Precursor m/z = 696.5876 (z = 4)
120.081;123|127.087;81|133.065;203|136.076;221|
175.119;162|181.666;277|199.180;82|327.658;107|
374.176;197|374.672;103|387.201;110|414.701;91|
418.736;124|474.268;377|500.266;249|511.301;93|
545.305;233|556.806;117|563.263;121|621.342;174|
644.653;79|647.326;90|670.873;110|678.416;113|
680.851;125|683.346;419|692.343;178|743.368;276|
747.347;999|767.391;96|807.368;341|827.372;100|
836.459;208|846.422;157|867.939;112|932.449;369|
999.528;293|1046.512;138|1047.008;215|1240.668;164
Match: AMKDHAILGNIGHFDNEIDM(ox)AGLER
Posterior probability: 0.90
Molecular formula: C118H187N35O39S2 | Calculated monoisotopic mass: 2782.3167 Da | Error: +1.7 ppm | Matched intensity: 35% | Cleavages seen: 9 of 24 | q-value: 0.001 | Protein: Adenosylhomocysteinase (ahcY, P9WGV3) | Location: 351-375 | Species: Mycobacterium tuberculosis | Neutral mass: 2782.321 Da
Explained peaks: y1 +R 175.119 | y4 +GLE 474.268 | y5 +A 545.305 | y6 +M(ox) 692.343 | y7 +D 807.368 | b6++ 327.658 | b7 +I 767.391 | b16++ 867.939 | b17++ +E 932.449 | b19++ +ID 1046.512 | y7-CH4SO 743.368 | imm F 120.081 | b19++ 13C 1047.008

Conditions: This sample is of Mycobacterium tuberculosis H37Rv origin. Digestion protease: trypsin. The peptides were measured on Orbitrap Eclipse.